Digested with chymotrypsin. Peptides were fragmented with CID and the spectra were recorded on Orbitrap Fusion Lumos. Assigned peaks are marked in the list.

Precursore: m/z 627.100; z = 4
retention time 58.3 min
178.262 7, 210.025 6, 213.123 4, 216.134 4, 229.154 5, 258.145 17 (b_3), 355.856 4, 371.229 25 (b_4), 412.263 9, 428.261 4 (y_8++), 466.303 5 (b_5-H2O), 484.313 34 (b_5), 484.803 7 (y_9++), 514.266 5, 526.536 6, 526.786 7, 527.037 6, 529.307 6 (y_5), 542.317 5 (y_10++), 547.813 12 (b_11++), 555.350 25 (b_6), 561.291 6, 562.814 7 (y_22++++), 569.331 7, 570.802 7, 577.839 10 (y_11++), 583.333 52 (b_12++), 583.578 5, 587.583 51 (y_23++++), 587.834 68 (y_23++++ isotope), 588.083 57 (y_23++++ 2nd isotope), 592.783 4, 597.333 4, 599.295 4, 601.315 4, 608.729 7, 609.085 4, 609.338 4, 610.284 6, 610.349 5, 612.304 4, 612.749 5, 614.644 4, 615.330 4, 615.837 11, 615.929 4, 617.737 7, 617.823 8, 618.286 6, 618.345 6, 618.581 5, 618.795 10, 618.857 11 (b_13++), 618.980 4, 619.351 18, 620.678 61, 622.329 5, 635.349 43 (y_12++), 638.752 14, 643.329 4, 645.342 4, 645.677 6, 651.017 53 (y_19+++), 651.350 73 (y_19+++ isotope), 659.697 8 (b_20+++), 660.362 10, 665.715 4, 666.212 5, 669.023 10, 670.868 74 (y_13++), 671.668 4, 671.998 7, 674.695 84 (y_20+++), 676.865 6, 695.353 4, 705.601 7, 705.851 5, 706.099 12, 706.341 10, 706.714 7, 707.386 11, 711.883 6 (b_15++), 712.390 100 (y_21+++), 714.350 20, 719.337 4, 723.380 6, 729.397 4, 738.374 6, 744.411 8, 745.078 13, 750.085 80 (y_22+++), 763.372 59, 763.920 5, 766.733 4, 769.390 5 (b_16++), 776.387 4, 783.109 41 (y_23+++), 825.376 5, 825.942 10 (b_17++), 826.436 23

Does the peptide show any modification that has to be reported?
No, none to report.

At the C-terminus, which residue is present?
The residue is leucine or isoleucine (L/I).

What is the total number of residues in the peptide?
Residues: 25.

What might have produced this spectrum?
1. SAVILAPAEKNAADADIGLRPGSRL | very high